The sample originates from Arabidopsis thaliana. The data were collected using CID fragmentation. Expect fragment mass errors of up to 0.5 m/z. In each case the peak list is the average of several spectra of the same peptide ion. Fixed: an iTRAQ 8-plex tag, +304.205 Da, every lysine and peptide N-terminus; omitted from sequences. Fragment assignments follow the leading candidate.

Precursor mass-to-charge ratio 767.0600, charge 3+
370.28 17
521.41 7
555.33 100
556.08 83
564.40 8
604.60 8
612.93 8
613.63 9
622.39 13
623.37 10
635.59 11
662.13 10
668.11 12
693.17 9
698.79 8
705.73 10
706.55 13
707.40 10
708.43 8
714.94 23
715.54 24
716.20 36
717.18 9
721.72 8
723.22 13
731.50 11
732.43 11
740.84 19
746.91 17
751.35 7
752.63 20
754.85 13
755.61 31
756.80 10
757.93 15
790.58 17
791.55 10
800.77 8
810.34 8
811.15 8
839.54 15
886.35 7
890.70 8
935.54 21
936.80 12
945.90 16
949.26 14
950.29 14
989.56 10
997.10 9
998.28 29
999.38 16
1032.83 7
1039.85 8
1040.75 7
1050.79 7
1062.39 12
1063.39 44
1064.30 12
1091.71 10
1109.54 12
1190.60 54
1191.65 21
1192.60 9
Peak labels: y10 = 1109.54, y10^2+ = 555.33, y11^2+ = 612.93, y14^2+ = 755.61, y16^2+ = 839.54, b2 = 521.41, b3 = 622.39, b5 = 790.58, b9 = 1190.60, b12^2+ = 716.20, b18^2+ = 1063.39, y6^2+ or y3-NH3 = 370.28, b5 M+1 = 791.55, b9 M+1 = 1191.65
Ranked matches:
#1 SETPAPGMN[+0.9840]GAIEVPRPDR - probable
Modified residues: deamidation on N9
Chemical formula: C90[13C]7H159N28[15N]O33S
Theoretical neutral mass: 2298.1581 Da
Backbone bonds with an ion: 7 of 18
Order not shown by the fragments: S1-E2, P4-A5, P6-M8, G10-I12, E13-D18